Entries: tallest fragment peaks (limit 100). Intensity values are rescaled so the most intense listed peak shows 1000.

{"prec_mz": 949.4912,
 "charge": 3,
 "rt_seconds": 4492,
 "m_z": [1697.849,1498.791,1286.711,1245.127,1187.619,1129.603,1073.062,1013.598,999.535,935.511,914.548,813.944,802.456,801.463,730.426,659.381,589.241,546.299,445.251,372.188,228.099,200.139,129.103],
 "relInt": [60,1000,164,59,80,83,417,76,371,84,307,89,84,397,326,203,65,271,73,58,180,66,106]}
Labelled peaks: 445.251: y4 | 546.299: y5 +T | 659.381: y6 +L | 730.426: y7 +A | 801.463: y8 +A | 914.548: y9 +L | 1013.598: y10 +V | 1286.711: y13 +GSE | 1498.791: y15 +PD | 813.944: y16^2+ +K | 935.511: y19^2+ +TAA | 999.535: y21^2+ +GA | 1073.062: y22^2+ +F | 1129.603: y23^2+ +L | 589.241: b6 | 228.099: b3-H2O | 200.139: internal-AK | 372.188: internal-TQAA
Peptide: ASSLDDLFGATAAKPDGSEVLAALTQAAR (prob. 0.99)
PTMs: none | Mass error: +2.1 ppm | Share of listed intensity explained: 92% | Bond coverage: 14 of 28 | From protein: Methionine synthase (metH, Q57FI9) | Location: 2-30 | Neutral mass: 2845.452 Da

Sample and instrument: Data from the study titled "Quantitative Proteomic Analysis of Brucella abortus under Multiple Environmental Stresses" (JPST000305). The material is from Brucella abortus. The sample: strain: 104-M; material: cells. The digest was prepared with trypsin. Instrument used: Q Exactive.